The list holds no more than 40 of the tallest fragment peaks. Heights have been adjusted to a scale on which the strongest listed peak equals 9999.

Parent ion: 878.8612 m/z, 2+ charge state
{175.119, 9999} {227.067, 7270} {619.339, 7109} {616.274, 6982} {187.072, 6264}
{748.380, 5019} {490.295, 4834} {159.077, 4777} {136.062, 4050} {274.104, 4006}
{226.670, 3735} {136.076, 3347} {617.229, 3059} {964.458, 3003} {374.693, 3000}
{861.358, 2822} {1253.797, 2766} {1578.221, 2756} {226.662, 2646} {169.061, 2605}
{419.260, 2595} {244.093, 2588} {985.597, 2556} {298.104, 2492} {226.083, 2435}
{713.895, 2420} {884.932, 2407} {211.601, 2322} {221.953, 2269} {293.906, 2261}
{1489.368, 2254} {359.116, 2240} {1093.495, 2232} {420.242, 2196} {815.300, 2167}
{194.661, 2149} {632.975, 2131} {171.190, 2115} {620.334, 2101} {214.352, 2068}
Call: [+304.2071]-NAEEESESEGEEN, very strong
Modified residues: a TMTpro tag on the N-terminus; Calculated monoisotopic mass: 1755.7244 Da; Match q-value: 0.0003; Protein match: eIF5-mimic protein 1 (BZW2, Q9Y6E2); Residues: 407-419; Protein's organism: Homo sapiens; Observed mass: 1755.708 Da; Peptide ends: one end was not made by the enzyme; Stretches of unproven order: E5-S6, S8-N13
Fragment matches:
m/z 244.09: y2-H2O
m/z 274.10: SEG internal
m/z 419.26: b1
m/z 490.30: b2
m/z 619.34: b3
m/z 748.38: b4
m/z 964.46: b6
m/z 1093.50: b7

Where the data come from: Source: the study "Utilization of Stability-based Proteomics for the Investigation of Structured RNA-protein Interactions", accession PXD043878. The sample under study is from Homo sapiens. Experimental condition: strain: LNCaP; material: nuclear lysate. Proteins were digested with trypsin. These are HCD spectra acquired on Orbitrap Exploris 480.